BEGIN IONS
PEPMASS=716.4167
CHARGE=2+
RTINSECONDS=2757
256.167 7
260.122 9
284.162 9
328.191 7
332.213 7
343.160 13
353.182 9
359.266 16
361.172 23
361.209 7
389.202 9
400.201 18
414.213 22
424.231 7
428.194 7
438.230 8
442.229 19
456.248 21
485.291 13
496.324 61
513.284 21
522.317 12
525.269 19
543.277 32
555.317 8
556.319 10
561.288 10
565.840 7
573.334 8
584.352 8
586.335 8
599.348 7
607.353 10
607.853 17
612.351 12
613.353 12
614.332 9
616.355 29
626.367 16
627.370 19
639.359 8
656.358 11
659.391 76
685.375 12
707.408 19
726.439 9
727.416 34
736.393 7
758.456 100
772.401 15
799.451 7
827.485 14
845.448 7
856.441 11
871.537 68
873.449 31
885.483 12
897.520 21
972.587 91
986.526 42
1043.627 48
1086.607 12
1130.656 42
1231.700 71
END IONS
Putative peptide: TVTSATIVYHLVK, near certain
Molecular formula: C66H110N16O19 | Monoisotopic mass: 1430.8133 Da | Error: +3.9 ppm | Observed mass: 1430.819 Da | Stretches of unproven order: T1-V2, L11-K13
Annotation: y3 = 359.266 | y4 = 496.324 | y5 = 659.391 | y6 = 758.456 | y7 = 871.537 | y8 = 972.587 | y9 = 1043.627 | y9++ = 522.317 | y10 = 1130.656 | y11 = 1231.700 | y11++ = 616.355 | b4 = 389.202 | b6 = 561.288 | y11-H2O++ = 607.353 | b3-H2O = 284.162 | b5-H2O = 442.229 | b6-H2O = 543.277 | b7-H2O = 656.358 | a4 = 361.209 | precursor-H2O++ = 707.408 | TSA internal = 260.122 | TSAT internal = 361.172 | VYH internal = 400.201 | YHL internal = 414.213 | IVYH internal = 513.284

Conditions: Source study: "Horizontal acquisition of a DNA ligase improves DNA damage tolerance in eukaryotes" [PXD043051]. The sample was taken from Adineta vaga. Sample details: material: whole animal soluble protein extract. Digested with trypsin. Note that the instrument was timsTOF Pro.